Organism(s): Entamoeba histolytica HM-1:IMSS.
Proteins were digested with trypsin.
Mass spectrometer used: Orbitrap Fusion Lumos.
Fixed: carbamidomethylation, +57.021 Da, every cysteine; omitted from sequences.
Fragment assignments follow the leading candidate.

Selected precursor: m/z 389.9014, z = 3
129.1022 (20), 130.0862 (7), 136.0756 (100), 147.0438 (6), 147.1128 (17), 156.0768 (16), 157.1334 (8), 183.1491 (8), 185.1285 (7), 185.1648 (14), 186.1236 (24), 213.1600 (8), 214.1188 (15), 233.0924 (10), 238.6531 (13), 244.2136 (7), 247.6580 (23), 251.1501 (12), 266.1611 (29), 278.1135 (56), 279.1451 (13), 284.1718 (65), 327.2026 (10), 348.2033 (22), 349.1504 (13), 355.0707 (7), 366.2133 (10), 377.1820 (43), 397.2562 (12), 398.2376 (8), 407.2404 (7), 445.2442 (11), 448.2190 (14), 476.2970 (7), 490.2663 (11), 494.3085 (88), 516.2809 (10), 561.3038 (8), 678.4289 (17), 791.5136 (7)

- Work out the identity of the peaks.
  147.1128 is y1+, 284.1718 is y2+, 397.2562 is y3+, 494.3085 is y4+, 247.6580 is y4++, 678.4289 is y6+, 791.5136 is y7+, 278.1135 is b2+, 377.1820 is b3+, 490.2663 is b4+, 561.3038 is b5+, 129.1022 is y1-H2O+, 130.0862 is y1-NH3+, 266.1611 is y2-H2O+, 476.2970 is y4-H2O+, 157.1334 is internal-IA-CO, 185.1285 is internal-IA, 185.1648 is internal-VI-CO, 186.1236 is internal-NV-CO, 213.1600 is internal-VI, 214.1188 is internal-NV, 251.1501 is internal-IH, 327.2026 is internal-NVI, 348.2033 is internal-PIH, 398.2376 is internal-NVIA, 136.0756 is Imm-Y

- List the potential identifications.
  YNVIAIPIHK
Chance of being right: 0.99

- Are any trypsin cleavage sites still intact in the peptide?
  No, none.

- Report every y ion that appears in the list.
  y1, y2, y3, y4, y6 and y7.

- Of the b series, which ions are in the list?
  b2, b3, b4 and b5.